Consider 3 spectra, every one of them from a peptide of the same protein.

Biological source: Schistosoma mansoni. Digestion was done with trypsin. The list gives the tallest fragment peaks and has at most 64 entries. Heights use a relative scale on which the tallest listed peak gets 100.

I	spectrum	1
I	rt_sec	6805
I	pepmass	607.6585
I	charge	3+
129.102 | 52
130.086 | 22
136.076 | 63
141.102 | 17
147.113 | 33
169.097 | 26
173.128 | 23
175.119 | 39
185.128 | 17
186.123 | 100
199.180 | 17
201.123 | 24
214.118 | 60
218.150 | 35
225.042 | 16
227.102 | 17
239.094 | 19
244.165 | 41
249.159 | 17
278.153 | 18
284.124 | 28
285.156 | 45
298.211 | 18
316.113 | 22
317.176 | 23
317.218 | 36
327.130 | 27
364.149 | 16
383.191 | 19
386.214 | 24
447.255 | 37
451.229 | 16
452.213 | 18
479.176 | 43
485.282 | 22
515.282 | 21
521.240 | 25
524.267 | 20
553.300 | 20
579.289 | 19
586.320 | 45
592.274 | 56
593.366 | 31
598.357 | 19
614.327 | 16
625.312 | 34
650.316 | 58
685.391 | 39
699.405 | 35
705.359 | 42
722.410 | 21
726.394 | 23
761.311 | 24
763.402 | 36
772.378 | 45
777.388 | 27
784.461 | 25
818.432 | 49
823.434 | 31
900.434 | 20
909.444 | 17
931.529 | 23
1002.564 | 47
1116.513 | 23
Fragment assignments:
147.113  y1 +K
218.150  y2 +A
317.218  y3 +V
593.366  y5 +YI
722.410  y6 +E
598.357  b5
685.391  b6 +S
784.461  b7 +V
129.102  y1-H2O
130.086  y1-NH3
201.123  y2-NH3
136.076  Imm-Y
Hits: {"KLQLDSVEDAEYIVAK": "99%"}

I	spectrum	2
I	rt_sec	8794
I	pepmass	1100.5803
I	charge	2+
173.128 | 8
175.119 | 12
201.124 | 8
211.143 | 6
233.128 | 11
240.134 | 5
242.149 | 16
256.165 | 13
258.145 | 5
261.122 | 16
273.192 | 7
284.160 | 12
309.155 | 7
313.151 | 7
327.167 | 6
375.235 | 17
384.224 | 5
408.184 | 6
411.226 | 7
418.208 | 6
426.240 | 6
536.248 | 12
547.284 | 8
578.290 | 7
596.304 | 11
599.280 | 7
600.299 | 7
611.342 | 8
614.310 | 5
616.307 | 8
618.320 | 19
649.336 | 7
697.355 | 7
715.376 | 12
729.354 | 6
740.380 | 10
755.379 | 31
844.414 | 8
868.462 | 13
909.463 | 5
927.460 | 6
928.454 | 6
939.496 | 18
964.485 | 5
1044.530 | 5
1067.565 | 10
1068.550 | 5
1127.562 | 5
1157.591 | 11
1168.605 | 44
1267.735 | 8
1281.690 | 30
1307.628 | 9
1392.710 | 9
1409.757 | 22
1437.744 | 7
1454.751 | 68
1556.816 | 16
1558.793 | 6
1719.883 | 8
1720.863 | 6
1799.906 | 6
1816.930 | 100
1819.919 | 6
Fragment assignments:
175.119  y1 +R
375.235  y3 +LS
547.284  y5 +GD
618.320  y6 +A
755.379  y7 +H
868.462  y8 +I
939.496  y9 +A
1067.565  y10 +Q
1168.605  y11 +T
1281.690  y12 +L
1409.757  y13 +Q
1556.816  y14 +F
1719.883  y15 +Y
1816.930  y16 +P
256.165  b3 +AAL
384.224  b4 +Q
1392.710  y13-NH3
1799.906  y16-NH3
964.485  y17-NH3++
173.128  internal-LS-CO
201.124  internal-LS
233.128  internal-PY-CO
242.149  internal-LQ
261.122  internal-PY
536.248  internal-QPYF
649.336  internal-PYFQL
Hits: {"AALQPYFQLTQAIHAGDLSR": "99%"}

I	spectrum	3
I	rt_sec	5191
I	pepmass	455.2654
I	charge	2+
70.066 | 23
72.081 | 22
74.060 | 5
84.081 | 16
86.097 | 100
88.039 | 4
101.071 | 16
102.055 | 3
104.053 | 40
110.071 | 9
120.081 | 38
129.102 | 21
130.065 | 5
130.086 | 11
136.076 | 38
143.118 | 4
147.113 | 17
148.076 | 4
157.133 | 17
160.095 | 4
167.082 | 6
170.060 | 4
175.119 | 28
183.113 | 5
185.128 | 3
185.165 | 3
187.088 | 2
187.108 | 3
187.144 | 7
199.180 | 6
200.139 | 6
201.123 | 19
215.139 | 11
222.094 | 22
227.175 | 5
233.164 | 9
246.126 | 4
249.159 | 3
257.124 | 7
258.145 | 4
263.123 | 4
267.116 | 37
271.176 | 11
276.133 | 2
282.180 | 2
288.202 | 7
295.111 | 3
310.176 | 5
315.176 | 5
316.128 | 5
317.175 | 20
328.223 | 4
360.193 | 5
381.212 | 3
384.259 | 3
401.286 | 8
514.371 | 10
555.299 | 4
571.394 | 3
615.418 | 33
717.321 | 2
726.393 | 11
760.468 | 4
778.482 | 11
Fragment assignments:
175.119  y1 +R
288.202  y2 +I
401.286  y3 +I
514.371  y4 +L
615.418  y5 +T
778.482  y6 +Y
295.111  b2 +MY
271.176  y2-NH3
384.259  y3-NH3
760.468  y6-H2O
267.116  a2
187.144  internal-TL-CO
199.180  internal-LI-CO
215.139  internal-TL
227.175  internal-LI
328.223  internal-TLI
74.060  Imm-T
86.097  Imm-L/I
104.053  Imm-M
136.076  Imm-Y
Hits: {"MYTLIIR": "99%"}

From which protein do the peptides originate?
26S proteasome regulatory subunit RPN3 (G4LV41).

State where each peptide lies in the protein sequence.
AALQPYFQLTQAIHAGDLSR (217-236), MYTLIIR (253-259), KLQLDSVEDAEYIVAK (287-302).

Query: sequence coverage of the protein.
They account for 43 of the protein's 396 residues (11%).